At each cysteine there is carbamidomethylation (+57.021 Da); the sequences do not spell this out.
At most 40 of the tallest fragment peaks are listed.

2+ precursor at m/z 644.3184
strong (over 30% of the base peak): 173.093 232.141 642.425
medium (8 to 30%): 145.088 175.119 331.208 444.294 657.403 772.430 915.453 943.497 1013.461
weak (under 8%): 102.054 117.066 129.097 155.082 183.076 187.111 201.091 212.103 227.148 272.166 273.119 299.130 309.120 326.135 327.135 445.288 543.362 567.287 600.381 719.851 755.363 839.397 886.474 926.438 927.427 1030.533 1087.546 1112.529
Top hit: EAGSGNDGGVIVGR
How sure: very strong, 99%
Molecular formula: C51H86N18O21
Calculated monoisotopic mass: 1286.6215 Da
Precursor error: +0.6 ppm
Explained intensity: 46%
Bonds covered: 12 of 13
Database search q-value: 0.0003
Neutral mass: 1286.622 Da
Stretches of unproven order: E1-A2
Fragment annotation:
a1 102.054
a2 173.093
y1 175.119
b2-H2O 183.076
y2 232.141
internal AGSG 273.119
y3 331.208
y4 444.294
y5 543.362
y6 600.381
y7 657.403
y8 772.430
y9 886.474
y10 943.497
y11 1030.533
y12 1087.546

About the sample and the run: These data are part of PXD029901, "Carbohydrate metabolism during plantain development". Material from Musa AAB Group was analysed. Fruit pulp proteomes of two plantain banana cultivars were followed from bunch emergence to maturity to study starch and sugar synthesis and breakdown. Five plants per cultivar were sampled repeatedly, one fruit per plant, at successive weeks after bunch emergence (6 to 12 weeks analysed by proteomics), combined with metabolite quantification and flux modelling. Sample conditions: material: fruit pulp; extract: phenol extraction, ammonium acetate precipitation, tryptic digest. The digest was prepared with trypsin. Instrument for these spectra: Q Exactive.